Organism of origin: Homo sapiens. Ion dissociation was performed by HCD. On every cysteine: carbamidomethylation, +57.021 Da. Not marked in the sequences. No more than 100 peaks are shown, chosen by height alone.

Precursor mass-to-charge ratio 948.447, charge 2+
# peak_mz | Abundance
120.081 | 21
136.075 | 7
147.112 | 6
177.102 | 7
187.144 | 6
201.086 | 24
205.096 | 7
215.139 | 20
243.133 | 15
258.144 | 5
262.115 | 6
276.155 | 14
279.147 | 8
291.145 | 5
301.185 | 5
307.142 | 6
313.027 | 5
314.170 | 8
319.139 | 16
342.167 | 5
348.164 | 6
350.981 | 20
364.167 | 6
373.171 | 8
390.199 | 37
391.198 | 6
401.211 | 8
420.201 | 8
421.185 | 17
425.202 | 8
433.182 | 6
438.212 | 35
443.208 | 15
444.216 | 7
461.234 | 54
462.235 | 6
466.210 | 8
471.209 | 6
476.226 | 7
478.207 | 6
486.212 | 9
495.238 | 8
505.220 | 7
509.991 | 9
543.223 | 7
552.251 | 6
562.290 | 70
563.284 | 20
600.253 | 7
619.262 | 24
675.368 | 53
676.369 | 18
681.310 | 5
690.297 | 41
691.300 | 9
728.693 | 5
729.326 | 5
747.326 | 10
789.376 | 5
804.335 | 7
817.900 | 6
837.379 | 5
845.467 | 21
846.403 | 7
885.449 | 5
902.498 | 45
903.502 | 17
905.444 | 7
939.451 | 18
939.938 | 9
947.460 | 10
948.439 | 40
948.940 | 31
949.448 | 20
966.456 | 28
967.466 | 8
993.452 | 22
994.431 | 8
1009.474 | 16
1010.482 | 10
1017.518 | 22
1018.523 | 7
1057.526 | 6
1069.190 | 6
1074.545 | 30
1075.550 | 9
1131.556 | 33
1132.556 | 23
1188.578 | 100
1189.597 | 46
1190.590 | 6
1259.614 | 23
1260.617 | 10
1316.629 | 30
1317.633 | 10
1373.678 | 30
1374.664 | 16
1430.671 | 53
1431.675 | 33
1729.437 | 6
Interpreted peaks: 1188.578 (y13), 562.290 (y5), 461.234 (y4), 1430.671 (y17), 675.368 (y6), 902.498 (y9), 690.297 (b9-H2O), 948.439 (parent(2+)), 390.199 (y3), 438.212 (a5), 1431.675 (y17 isotope), 1131.556 (y12), 948.940 (parent(2+) isotope), 1373.678 (y16), 1316.629 (y15), 1074.545 (y11), 619.262 (b8-H2O), 1259.614 (y14), 1132.556 (y12 isotope), 1017.518 (y10), 120.081 (Imm-F), 845.467 (y8), 215.139 (int. LT), 949.448 (parent(2+) 2nd isotope), 676.369 (y6 isotope), 939.451 (parent-H2O(2+)), 903.502 (y9 isotope), 319.139 (b4), 276.155 (y2), 1260.617 (y14 isotope), 1317.633 (y15 isotope), 747.326 (b10-H2O), 939.938 (parent-NH3(2+)), 691.300 (b9-H2O isotope), 1075.550 (y11 isotope), 373.171 (y3-NH3), 466.210 (b5), 1018.523 (y10 isotope), 846.403 (y20(2+)), 804.335 (b11-H2O), 505.220 (b6-H2O), 177.102 (a2), 205.096 (b2), 462.235 (y4 isotope), 391.198 (y3 isotope), 1057.526 (y11-NH3), 187.144 (int. LT-CO), 817.900 (y19(2+)), 262.115 (b3), 147.112 (y1), 885.449 (y9-NH3), 789.376 (y18(2+)), 837.379 (y20-H2O(2+)), 291.145 (a4), 258.144 (y2-H2O)
Proposed peptide: GFGGFGGGAGGGDGGILTANEK (0.99)
Chemical formula: C81H122N24O29; Matched intensity: 71%; Organism: Homo sapiens; Residues whose order the peaks leave open: G1-F2, G15-I16